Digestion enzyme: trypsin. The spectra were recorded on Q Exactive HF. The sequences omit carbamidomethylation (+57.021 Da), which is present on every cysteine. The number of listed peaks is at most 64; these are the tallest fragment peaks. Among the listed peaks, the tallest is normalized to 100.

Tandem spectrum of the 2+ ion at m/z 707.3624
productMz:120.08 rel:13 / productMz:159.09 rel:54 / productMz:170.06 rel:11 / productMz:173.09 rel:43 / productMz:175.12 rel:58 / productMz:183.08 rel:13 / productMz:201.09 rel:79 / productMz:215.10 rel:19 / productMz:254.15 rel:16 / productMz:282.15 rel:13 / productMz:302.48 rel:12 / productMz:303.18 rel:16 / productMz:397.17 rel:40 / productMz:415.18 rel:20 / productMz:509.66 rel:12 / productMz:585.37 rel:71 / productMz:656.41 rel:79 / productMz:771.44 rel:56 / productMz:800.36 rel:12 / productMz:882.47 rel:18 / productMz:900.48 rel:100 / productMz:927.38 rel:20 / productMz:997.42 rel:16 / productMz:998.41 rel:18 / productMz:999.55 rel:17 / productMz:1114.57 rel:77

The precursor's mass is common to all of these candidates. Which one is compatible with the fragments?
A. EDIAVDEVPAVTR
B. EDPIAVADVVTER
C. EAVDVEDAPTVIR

The answer is EAVDVEDAPTVIR, option C.

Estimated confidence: 99%
Identified fragments: 173.09 a2, 175.12 y1, 183.08 b2-H2O, 201.09 b2, 215.10 internal-VD, 282.15 b3-H2O, 397.17 b4-H2O, 415.18 b4, 585.37 y5, 656.41 y6, 771.44 y7, 882.47 y8-H2O, 900.48 y8, 999.55 y9, 1114.57 y10